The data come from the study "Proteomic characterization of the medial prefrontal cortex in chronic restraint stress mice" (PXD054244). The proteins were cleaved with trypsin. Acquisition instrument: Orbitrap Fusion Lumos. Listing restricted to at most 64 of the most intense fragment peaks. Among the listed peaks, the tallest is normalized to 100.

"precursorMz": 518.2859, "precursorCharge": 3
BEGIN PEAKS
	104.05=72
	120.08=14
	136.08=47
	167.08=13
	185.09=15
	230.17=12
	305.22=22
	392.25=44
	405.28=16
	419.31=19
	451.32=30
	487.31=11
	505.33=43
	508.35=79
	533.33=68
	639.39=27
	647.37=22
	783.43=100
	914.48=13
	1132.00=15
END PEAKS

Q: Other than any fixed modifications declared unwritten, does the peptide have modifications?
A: Yes (a TMTpro tag on the N-terminus and a TMTpro tag on K8).

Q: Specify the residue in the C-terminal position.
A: K, that is, lysine.

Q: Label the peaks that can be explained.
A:
  104.05 immonium M
  136.08 immonium Y
  305.22 cleaved tag
  392.25 b1
  451.32 y1
  505.33 b2
  508.35 y2
  639.39 y3
  783.43 b4

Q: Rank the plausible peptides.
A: [TMTpro]-SIYDMMGK[TMTpro] (99%)

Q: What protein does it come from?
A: A-type potassium channel modulatory protein KCNIP2 (Kcnip2, Q9JJ69), residues 207 to 214.

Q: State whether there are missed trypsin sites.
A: None.

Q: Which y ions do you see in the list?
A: y1, y2 and y3.

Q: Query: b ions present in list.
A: b1, b2 and b4.